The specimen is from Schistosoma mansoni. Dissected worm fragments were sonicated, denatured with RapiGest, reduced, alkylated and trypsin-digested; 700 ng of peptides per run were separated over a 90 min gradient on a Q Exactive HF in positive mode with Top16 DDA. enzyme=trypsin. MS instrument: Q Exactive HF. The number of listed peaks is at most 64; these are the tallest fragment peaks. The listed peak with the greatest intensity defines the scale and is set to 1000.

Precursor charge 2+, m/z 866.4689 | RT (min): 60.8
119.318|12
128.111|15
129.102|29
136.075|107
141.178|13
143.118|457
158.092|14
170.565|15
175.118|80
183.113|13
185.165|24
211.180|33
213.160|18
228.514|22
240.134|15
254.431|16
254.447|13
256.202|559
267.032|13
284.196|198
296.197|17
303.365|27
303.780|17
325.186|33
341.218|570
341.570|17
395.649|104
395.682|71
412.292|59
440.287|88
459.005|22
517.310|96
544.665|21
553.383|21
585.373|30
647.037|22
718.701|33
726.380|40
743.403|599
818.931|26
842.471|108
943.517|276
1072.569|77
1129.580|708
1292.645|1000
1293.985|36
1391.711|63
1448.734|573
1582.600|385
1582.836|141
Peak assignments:
  175.118 y1
  517.310 y5
  743.403 y7
  842.471 y8
  943.517 y9
  1072.569 y10
  1129.580 y11
  1292.645 y12
  1391.711 y13
  1448.734 y14
  284.196 b2
  341.218 b3
  440.287 b4
  158.092 y1-NH3
  726.380 y7-NH3
  143.118 a1
  256.202 a2
  412.292 a4
  136.075 Imm-Y
Interpretation: [Carbamidomethyl]-LLGVYGETVPEAGLTR
Certainty: 0.65
Other candidates: something unlisted (confidence 0.35)
Observed mass: 1730.923 Da